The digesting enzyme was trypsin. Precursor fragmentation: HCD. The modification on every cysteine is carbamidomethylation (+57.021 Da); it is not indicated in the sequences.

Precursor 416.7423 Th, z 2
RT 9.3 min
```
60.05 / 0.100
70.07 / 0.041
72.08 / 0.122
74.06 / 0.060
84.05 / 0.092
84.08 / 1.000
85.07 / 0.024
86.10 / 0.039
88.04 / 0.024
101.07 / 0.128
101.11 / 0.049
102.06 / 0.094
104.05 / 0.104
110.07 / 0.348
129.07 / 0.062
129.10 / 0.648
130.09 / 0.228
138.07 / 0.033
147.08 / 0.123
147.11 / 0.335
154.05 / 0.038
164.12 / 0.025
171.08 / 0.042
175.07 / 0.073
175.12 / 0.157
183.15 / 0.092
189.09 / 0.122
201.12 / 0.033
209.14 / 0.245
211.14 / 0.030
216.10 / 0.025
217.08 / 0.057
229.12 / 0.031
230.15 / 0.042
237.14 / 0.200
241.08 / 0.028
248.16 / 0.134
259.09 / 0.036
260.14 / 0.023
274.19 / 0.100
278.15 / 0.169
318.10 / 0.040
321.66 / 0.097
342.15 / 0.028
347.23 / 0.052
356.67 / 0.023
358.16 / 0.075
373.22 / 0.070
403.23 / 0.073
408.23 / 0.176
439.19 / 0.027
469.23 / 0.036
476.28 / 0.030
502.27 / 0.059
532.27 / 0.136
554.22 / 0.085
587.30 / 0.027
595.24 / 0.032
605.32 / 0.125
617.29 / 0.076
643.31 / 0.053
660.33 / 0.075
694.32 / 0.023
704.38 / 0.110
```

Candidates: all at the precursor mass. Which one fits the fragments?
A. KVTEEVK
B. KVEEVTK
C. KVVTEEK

Answer: B

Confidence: firm, 99%
Matched peaks: 72.08 imm. V; 74.06 imm. T; 84.05 imm. E-H2O; 84.08 imm. K-NH3; 101.11 a1; 102.06 imm. E; 129.10 y1-H2O; 130.09 y1-NH3; 147.11 y1; 211.14 b2-NH3; 230.15 y2-H2O; 248.16 y2; 347.23 y3; 358.16 int. VEE; 408.23 precursor-NH3++; 469.23 b4-NH3; 476.28 y4; 587.30 y5-H2O; 605.32 y5; 704.38 y6